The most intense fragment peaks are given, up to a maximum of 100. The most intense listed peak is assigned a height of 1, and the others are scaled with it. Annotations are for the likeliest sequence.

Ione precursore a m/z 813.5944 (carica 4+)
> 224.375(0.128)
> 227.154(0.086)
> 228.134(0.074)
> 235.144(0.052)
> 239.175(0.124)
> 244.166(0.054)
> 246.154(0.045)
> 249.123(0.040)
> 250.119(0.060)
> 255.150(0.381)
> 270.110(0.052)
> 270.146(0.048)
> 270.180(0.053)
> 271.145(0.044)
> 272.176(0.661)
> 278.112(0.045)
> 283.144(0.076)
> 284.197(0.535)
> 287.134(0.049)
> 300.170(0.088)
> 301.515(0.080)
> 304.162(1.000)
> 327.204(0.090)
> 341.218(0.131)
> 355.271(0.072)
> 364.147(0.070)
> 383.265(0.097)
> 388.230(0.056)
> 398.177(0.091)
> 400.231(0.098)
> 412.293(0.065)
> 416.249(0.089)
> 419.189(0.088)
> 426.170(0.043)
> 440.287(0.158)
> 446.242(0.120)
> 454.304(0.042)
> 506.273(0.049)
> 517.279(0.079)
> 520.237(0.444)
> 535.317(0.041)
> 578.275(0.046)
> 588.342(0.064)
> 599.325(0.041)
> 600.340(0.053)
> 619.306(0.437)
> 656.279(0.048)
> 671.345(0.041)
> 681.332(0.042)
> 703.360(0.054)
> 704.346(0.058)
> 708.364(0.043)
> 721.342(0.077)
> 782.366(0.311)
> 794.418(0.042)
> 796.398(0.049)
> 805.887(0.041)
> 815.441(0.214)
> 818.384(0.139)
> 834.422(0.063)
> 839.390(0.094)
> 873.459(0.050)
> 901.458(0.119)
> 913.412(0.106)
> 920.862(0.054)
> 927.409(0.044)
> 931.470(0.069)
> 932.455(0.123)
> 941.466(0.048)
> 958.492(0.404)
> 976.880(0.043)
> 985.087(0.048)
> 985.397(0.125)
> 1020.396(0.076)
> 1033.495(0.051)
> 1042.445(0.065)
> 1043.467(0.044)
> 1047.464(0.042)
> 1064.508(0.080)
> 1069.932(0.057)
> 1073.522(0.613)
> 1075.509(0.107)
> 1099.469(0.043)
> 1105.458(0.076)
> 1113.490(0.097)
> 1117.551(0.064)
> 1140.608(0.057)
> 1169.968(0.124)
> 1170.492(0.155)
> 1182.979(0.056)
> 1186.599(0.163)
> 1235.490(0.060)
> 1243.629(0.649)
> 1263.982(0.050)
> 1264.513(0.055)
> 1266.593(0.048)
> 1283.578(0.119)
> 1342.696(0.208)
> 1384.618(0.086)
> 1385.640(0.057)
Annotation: {"a2": 272.176, "y2-NH3": 287.134, "b2": 300.170, "y2": 304.162, "y3": 419.189, "y4": 520.237, "y5": 619.306, "b6": 782.366, "y7": 913.412, "b7-H2O": 927.409, "y8": 1042.445, "b17^2": 1069.932, "b18^2": 1105.458, "y9": 1113.490, "b19^2": 1169.968, "b20^2": 1235.490, "y11": 1283.578, "y12": 1384.618}
Interpretation: WISSNH[+57.0215]YDC[+57.0215]SYEMHTGLAEMYVTDER
P(correct): 0.10
Alternatives: WISSNHYDC[+57.0215]SYEMH[+57.0215]TGLAEMYVTDER 0.10; [+57.0215]-WISSNHYDC[+57.0215]SYEMHTGLAEMYVTDER 0.10
The fragments leave the site open.
Neutral mass: 3250.348 Da

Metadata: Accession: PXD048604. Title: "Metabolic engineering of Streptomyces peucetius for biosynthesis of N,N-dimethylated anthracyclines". The sample derives from Streptomyces peucetius subsp. caesius. Protease: trypsin. MS2 spectra: HCD, acquired on Q Exactive HF.